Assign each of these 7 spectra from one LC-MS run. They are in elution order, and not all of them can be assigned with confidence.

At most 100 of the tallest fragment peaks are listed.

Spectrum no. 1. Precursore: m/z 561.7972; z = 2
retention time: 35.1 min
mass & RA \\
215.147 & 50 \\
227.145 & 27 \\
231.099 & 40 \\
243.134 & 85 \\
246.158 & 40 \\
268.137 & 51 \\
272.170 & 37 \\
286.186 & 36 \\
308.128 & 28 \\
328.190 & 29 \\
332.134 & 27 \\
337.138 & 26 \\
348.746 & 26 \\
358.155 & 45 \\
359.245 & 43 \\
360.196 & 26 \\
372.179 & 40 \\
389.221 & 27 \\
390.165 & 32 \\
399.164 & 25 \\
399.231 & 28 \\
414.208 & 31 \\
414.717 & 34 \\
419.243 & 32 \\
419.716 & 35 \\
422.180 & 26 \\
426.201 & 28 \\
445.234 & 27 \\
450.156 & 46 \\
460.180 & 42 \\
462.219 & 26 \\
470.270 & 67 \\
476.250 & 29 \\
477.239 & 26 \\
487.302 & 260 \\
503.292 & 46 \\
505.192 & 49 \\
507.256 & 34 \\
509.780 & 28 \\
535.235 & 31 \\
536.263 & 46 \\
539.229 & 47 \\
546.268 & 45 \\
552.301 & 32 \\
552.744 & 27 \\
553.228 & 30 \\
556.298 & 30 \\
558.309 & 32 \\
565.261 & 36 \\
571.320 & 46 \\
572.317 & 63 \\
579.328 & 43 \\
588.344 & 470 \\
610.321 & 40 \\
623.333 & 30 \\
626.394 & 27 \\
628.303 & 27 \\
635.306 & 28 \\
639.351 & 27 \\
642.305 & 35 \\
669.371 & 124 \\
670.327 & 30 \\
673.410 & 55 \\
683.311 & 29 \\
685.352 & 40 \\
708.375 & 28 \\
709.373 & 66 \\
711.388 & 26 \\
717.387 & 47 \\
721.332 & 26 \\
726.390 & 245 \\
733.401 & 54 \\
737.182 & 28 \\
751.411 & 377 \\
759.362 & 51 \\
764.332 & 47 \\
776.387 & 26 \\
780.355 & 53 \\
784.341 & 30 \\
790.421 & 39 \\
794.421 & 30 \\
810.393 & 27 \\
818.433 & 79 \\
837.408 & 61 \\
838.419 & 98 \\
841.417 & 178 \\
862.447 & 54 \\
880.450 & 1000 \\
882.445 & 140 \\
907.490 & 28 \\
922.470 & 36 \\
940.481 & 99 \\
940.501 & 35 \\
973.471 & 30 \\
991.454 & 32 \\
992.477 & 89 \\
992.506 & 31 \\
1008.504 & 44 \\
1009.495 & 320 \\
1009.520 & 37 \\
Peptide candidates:
* LEEYTQLAR | 0.99
Theoretical neutral mass: 1121.5717 Da | Bond coverage: 7 of 8 | Protein: Deaminated glutathione amidase (NIT1, Q86X76) | Residues: 110-118 | Organism: Homo sapiens
Peak identities:
243.134  b_2
246.158  y_2
359.245  y_3
372.179  b_3
470.270  y_4-NH3
487.302  y_4
535.235  b_4
571.320  y_5-NH3
588.344  y_5
733.401  y_6-H2O
751.411  y_6
764.332  b_6
862.447  y_7-H2O
880.450  y_7
992.477  y_8-NH3
1009.495  y_8

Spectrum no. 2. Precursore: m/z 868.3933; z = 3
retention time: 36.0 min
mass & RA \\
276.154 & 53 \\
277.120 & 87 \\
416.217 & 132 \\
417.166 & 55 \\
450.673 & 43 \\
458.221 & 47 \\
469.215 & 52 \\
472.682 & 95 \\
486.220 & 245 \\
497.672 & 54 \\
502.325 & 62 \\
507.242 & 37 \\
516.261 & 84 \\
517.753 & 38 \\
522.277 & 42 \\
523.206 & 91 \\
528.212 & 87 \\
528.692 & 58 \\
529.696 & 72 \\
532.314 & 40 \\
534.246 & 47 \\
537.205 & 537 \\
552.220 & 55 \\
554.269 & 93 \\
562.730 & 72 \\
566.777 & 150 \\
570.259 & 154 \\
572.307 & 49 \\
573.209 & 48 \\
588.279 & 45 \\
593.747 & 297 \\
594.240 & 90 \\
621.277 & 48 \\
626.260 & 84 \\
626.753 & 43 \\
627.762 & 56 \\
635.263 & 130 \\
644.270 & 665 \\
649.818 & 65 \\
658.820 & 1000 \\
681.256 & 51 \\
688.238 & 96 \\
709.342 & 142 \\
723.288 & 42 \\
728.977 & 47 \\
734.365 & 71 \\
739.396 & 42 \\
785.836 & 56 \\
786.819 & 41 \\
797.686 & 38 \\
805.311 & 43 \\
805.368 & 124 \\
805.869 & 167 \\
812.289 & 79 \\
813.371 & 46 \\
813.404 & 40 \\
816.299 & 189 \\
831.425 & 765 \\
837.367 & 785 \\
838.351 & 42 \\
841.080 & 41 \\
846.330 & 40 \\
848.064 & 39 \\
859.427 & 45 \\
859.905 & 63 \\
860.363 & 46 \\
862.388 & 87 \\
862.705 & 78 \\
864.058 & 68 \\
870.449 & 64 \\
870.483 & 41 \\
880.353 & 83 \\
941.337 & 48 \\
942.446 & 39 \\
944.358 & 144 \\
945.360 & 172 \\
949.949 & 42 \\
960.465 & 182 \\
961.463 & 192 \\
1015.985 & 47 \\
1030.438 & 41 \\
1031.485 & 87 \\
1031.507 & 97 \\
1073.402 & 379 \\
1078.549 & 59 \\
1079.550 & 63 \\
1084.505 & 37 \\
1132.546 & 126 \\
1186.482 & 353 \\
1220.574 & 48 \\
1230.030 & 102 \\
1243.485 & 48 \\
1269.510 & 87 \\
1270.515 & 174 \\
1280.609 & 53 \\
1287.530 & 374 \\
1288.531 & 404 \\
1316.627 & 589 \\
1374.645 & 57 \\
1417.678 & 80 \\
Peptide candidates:
* [+27.9949]-MEFHDQQELTPSTAEPSDQKEK | 0.35
Peak identities:
276.154  y_2
277.120  internal EF
416.217  y_7²⁺
472.682  b_7²⁺
486.220  internal PSTAE
507.242  y_9-H2O²⁺
516.261  y_9²⁺
528.692  b_8-NH3²⁺
532.314  y_4
537.205  b_8²⁺
566.777  y_10²⁺
573.209  b_4
593.747  b_9²⁺
635.263  b_10-H2O²⁺
644.270  b_10²⁺
649.818  y_12-H2O²⁺
658.820  y_12²⁺
688.238  b_5
709.342  y_13²⁺
734.365  y_6
813.404  y_7-H2O
816.299  b_6
831.425  y_7
862.388  precursor-H2O³⁺
862.705  precursor-NH3³⁺
942.446  y_8-H2O
944.358  b_7
945.360  b_7 iso1
949.949  y_17-NH3²⁺
960.465  y_8
961.463  y_8 iso1
1015.985  y_18²⁺
1031.507  y_9
1073.402  b_8
1084.505  y_19²⁺
1132.546  y_10
1186.482  b_9
1269.510  b_10-H2O
1270.515  b_10-NH3
1287.530  b_10
1288.531  b_10 iso1
1316.627  y_12
1417.678  y_13

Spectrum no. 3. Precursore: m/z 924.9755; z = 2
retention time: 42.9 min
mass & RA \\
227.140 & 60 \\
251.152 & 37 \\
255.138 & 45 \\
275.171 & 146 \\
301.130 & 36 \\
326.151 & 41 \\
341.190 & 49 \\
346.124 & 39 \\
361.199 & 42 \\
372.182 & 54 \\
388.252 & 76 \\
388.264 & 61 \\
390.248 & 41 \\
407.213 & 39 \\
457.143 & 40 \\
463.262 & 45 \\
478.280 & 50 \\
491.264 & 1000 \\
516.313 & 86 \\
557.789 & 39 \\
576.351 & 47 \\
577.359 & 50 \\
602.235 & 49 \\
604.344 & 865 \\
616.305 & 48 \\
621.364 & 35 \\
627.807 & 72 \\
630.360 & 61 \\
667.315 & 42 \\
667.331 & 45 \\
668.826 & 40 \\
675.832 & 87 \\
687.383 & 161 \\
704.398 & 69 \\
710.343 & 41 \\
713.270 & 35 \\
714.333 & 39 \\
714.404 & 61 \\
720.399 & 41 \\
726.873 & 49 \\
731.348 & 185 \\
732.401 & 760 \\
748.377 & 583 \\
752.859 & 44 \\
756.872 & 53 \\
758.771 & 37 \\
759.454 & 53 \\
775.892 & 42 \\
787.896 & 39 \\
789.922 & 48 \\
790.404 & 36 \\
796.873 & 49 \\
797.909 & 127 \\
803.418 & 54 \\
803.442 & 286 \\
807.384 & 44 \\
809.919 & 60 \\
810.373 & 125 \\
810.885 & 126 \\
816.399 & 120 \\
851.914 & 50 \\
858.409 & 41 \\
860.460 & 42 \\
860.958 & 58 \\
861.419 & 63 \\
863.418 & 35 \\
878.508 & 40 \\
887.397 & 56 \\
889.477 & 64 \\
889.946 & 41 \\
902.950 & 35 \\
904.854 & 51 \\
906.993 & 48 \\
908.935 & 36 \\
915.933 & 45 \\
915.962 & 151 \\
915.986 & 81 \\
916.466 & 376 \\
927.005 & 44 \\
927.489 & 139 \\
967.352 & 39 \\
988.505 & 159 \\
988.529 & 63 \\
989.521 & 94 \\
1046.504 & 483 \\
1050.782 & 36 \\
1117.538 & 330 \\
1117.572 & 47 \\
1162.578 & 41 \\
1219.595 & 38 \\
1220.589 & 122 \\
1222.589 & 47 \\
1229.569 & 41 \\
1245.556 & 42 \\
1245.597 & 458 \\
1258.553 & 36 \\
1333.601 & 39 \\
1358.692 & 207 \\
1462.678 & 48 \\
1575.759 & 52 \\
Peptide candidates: unknown

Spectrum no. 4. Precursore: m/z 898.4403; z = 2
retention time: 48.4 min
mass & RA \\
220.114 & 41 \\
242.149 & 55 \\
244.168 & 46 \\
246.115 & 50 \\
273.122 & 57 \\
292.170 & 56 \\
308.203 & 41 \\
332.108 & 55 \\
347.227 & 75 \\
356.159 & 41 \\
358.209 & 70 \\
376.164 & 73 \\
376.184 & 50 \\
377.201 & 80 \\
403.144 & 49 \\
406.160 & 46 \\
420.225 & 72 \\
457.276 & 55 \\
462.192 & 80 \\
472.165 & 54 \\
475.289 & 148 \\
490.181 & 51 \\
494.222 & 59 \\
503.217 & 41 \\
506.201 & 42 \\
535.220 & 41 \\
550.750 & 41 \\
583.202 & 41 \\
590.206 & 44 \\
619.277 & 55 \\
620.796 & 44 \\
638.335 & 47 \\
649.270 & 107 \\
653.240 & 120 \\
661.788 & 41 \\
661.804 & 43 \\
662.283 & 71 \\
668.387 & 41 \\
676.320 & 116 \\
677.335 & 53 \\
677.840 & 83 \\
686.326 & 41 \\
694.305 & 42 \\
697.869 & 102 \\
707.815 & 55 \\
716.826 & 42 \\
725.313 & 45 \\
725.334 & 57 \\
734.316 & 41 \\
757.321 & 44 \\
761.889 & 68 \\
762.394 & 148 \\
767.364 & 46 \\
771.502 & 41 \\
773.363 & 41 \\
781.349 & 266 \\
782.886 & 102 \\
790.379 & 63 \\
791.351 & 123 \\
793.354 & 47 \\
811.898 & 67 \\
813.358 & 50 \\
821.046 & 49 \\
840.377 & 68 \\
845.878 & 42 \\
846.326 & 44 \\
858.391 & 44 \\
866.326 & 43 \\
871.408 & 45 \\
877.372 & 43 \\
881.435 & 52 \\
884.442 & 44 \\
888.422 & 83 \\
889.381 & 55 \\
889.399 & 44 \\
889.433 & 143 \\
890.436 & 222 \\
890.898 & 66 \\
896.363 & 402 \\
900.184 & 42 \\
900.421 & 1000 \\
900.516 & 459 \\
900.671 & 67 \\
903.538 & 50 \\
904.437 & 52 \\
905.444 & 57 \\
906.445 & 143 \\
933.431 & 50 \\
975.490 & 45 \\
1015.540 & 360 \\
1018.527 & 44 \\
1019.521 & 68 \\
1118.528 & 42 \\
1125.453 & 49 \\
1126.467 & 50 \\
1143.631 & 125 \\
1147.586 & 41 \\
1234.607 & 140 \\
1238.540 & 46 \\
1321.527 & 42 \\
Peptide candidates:
* ASDESYKDPTNIQLSK | 0.99
Theoretical neutral mass: 1794.8636 Da | Bond coverage: 8 of 15 | Protein: Isoform 2 of Spectrin alpha chain, non-erythrocytic 1 (SPTAN1, Q13813-2) | Residues: 1574-1589 | Organism: Homo sapiens
Peak identities:
332.108  internal SDE
347.227  y_3
403.144  b_4
457.276  y_4-H2O
472.165  b_5-H2O
475.289  y_4
490.181  b_5
494.222  internal SYKD
653.240  b_6
716.826  b_13-NH3²⁺
725.334  b_13²⁺
761.889  y_13²⁺
773.363  b_14-NH3²⁺
781.349  b_7
889.433  precursor-H2O²⁺
896.363  b_8
900.516  y_8
1015.540  y_9
1143.631  y_10

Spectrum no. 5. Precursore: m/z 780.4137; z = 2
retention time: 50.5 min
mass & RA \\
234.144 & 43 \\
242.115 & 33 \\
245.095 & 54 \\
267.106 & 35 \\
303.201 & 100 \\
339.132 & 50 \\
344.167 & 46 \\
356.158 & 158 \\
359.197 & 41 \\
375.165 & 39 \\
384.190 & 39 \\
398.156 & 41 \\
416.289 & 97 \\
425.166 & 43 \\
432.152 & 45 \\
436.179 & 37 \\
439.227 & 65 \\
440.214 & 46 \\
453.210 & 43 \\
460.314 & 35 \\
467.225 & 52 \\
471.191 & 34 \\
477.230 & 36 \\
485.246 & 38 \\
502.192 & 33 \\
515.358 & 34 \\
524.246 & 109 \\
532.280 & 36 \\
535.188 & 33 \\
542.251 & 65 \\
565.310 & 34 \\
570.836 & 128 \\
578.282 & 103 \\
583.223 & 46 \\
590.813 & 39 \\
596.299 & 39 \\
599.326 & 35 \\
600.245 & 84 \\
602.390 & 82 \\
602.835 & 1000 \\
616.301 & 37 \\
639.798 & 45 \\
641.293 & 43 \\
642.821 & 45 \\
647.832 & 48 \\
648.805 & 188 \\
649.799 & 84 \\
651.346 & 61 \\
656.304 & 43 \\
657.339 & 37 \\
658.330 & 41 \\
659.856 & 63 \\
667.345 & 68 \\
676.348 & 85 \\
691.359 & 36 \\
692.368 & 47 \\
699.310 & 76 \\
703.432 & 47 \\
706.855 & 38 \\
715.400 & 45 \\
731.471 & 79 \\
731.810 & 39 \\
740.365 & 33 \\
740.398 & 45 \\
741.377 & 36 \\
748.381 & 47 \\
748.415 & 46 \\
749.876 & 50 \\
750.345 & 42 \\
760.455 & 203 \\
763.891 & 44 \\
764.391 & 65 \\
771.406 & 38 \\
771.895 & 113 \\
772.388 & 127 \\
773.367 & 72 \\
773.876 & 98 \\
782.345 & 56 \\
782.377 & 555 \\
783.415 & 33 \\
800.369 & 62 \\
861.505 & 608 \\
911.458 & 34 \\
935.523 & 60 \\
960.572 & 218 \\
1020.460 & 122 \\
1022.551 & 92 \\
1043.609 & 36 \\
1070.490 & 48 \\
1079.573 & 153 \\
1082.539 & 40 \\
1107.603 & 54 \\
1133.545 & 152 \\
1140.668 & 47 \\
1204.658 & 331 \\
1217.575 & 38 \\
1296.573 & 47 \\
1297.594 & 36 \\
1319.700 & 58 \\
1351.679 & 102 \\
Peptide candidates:
* [+27.9949]-TQNPMVTGTSVLGVK | 0.80
Peak identities:
303.201  y_3
416.289  y_4
515.358  y_5
583.223  b_5-NH3
600.245  b_5
602.390  y_6
699.310  b_6
703.432  y_7
760.455  y_8
771.406  precursor-H2O²⁺
771.895  precursor-NH3²⁺
782.345  b_7-H2O
800.369  b_7
861.505  y_9
960.572  y_10
1297.594  b_13-NH3

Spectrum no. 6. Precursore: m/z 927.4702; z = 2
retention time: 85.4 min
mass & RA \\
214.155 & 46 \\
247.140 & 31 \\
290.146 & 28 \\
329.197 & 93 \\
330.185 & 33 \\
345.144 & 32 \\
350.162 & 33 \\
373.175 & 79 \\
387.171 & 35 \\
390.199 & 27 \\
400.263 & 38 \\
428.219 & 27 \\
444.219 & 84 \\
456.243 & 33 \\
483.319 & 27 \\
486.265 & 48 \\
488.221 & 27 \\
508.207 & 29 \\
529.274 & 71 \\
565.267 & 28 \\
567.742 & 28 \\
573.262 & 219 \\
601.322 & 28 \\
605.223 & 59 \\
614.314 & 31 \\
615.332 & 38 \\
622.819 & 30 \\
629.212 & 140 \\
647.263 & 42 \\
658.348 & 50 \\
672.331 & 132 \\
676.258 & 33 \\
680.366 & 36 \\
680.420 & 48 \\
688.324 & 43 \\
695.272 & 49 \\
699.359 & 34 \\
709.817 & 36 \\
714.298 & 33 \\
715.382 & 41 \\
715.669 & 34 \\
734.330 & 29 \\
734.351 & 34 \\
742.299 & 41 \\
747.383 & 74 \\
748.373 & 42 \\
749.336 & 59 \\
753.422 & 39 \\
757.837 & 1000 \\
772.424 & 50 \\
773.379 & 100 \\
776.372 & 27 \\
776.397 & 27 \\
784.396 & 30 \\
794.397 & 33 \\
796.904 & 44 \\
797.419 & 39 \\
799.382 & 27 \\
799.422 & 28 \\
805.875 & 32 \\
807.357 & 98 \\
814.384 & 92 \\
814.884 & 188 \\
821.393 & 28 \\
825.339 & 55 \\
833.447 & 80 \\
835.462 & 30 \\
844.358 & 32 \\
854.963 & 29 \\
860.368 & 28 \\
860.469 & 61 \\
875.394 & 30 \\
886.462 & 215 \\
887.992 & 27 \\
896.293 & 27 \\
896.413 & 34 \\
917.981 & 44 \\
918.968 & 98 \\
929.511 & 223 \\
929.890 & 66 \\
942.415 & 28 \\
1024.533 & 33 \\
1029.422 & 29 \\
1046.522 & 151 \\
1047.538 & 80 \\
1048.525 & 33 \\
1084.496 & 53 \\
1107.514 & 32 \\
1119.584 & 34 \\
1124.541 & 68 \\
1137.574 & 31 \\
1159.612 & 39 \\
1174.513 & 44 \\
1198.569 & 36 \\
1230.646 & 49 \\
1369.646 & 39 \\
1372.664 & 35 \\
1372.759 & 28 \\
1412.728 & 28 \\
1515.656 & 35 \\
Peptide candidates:
* LLLPGWC[+47.9847]HLTVEDGPR | 0.90
Theoretical neutral mass: 1852.9142 Da | Bond coverage: 9 of 15 | Protein: Neurochondrin (NCDN, Q9UBB6) | Residues: 463-478 | Organism: Homo sapiens
Peak identities:
329.197  y_3
444.219  y_4
573.262  y_5
629.212  internal PGWC[+47.9847]H
672.331  y_6
742.299  internal PGWC[+47.9847]HL
757.837  y_13²⁺
773.379  y_7
814.384  y_14²⁺
886.462  y_8
1174.513  y_10

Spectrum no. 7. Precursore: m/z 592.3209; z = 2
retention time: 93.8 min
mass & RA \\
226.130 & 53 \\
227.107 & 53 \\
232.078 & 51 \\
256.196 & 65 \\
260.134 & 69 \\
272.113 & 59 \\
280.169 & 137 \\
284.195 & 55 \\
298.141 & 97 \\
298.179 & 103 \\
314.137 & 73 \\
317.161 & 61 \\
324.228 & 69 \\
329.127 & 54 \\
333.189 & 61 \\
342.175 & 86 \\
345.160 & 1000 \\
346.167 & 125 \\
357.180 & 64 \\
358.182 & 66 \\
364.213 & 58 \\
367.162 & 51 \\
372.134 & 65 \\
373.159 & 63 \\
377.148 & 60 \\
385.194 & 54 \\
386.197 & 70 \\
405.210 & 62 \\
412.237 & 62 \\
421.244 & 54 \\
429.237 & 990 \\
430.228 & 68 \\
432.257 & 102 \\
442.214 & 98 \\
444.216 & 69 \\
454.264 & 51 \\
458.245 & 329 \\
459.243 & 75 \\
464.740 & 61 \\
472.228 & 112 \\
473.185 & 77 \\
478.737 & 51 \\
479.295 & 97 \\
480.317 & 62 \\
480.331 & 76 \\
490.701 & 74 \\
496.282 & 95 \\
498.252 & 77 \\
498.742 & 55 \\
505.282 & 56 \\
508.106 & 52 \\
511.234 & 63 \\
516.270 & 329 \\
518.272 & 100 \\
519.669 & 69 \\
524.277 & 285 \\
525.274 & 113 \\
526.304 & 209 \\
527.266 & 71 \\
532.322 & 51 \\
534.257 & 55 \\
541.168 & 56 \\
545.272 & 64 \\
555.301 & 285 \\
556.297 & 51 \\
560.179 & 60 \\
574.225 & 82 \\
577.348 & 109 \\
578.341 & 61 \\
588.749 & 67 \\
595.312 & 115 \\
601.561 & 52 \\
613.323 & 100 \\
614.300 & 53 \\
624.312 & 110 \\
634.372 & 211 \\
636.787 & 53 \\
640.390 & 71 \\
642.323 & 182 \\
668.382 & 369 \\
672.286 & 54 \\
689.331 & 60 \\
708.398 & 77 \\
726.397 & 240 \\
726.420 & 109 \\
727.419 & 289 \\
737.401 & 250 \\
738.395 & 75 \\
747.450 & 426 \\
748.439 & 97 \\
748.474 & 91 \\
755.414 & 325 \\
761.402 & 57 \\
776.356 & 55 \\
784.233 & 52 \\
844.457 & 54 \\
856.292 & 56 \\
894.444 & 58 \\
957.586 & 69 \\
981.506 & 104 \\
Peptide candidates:
* C[+71.0371]GLLPISPEAL | 0.99
Theoretical neutral mass: 1182.6318 Da | Bond coverage: 7 of 10 | Protein: Alpha-adducin (ADD1, P35611) | Residues: 253-263 | Organism: Homo sapiens
Peak identities:
232.078  b_2
280.169  internal PIS-H2O
284.195  internal GLL
298.141  internal PEA
298.179  internal PIS
314.137  internal SPE
317.161  a_3
324.228  internal LLP
345.160  b_3
429.237  y_4
458.245  b_4
498.252  y_5-H2O
516.270  y_5
524.277  internal PISPE
555.301  b_5
595.312  internal PISPEA
640.390  a_6
668.382  b_6
708.398  y_7-H2O
726.397  y_7
727.419  a_7
737.401  b_7-H2O
755.414  b_7
981.506  b_9

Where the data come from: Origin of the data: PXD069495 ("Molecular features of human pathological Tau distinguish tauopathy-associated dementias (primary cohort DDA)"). Organism: Homo sapiens. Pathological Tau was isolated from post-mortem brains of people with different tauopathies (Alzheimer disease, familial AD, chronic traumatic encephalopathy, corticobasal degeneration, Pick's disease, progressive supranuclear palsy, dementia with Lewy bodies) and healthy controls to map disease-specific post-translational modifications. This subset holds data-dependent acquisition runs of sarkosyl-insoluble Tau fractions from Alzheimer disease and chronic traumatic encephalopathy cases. The sample: material: cerebral cortex; clinical group: chronic traumatic encephalopathy; extract: sarkosyl-insoluble fraction. The peptides come from proteins digested with trypsin. Acquired on timsTOF Pro.